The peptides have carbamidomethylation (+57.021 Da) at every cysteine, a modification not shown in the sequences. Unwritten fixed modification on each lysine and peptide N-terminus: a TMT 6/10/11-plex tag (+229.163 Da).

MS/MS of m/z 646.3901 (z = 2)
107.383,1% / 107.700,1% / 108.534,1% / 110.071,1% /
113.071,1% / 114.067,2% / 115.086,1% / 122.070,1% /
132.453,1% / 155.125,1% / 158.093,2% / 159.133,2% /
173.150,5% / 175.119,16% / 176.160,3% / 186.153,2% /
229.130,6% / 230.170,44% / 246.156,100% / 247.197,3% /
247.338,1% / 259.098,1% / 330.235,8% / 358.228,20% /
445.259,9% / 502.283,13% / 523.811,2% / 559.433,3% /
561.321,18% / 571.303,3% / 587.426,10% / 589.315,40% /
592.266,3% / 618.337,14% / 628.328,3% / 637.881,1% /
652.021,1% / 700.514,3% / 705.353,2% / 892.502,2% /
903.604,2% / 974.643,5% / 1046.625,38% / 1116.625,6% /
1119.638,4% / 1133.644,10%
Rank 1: KISGSDAR 85%
Calculated mass: 1290.7661 Da; Bonds covered: 4 of 7; Protein match: Ribosomal protein S6 kinase alpha-3 (RPS6KA3, P51812); Residues: 87-94; Protein's organism: Homo sapiens; Neutral mass: 1290.766 Da
Fragment ions:
107.383,1% [unknown] / 107.700,1% [unknown] / 108.534,1% [unknown] / 110.071,1% [unknown] /
113.071,1% [unknown] / 114.067,2% [unknown] / 115.086,1% [unknown] / 122.070,1% [unknown] /
132.453,1% [unknown] / 155.125,1% [unknown] / 158.093,2% [y1-NH3] / 159.133,2% [unknown] /
173.150,5% [unknown] / 175.119,16% [y1] / 176.160,3% [unknown] / 186.153,2% [unknown] /
229.130,6% [y2-NH3] / 230.170,44% [whole tag] / 246.156,100% [y2] / 247.197,3% [unknown] /
247.338,1% [unknown] / 259.098,1% [unknown] / 330.235,8% [unknown] / 358.228,20% [unknown] /
445.259,9% [unknown] / 502.283,13% [unknown] / 523.811,2% [b6++] / 559.433,3% [a1] /
561.321,18% [unknown] / 571.303,3% [unknown] / 587.426,10% [b1] / 589.315,40% [unknown] /
592.266,3% [y6] / 618.337,14% [unknown] / 628.328,3% [unknown] / 637.881,1% [prec-NH3++] /
652.021,1% [unknown] / 700.514,3% [b2] / 705.353,2% [y7] / 892.502,2% [unknown] /
903.604,2% [unknown] / 974.643,5% [unknown] / 1046.625,38% [b6] / 1116.625,6% [unknown] /
1119.638,4% [unknown] / 1133.644,10% [unknown]

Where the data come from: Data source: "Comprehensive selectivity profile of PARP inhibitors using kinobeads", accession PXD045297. Biological source: Homo sapiens. Experimental condition: material: lysate mix of HEK293, K-562, HepG2 cells and placenta; method: kinobeads pull-down, TMT labelled. The sample was digested using trypsin.